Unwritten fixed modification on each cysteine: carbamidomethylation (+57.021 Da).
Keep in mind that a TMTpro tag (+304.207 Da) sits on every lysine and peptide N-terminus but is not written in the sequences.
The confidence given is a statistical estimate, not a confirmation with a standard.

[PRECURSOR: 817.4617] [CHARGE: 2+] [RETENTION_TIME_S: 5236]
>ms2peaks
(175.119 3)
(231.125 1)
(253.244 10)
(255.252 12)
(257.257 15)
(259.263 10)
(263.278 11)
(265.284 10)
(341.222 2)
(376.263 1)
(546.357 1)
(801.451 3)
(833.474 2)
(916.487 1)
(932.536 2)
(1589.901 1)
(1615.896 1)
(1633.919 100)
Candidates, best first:
1) AGLATDVQTVAQR, 0.90
Calculated monoisotopic mass: 1632.9120 Da; Error: -1.9 ppm; Bond coverage: 5 of 12; Stretches of unproven order: A1-L3, A4-T5, Q8-Q12
Assigned peaks:
175.119: y1
801.451: y7
916.487: y8
546.357: b3
833.474: b6
932.536: b7
1633.919: p

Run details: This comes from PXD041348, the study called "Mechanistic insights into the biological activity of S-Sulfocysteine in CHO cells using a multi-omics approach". The sample originates from Cricetulus griseus. The sample: run type: fraction series; strain: CHO-K1 GS; material: cells; extract: tryptic peptides, high pH reversed-phase fraction; fraction: fraction 2. Proteins were digested with trypsin. Acquisition was done on timsTOF Pro.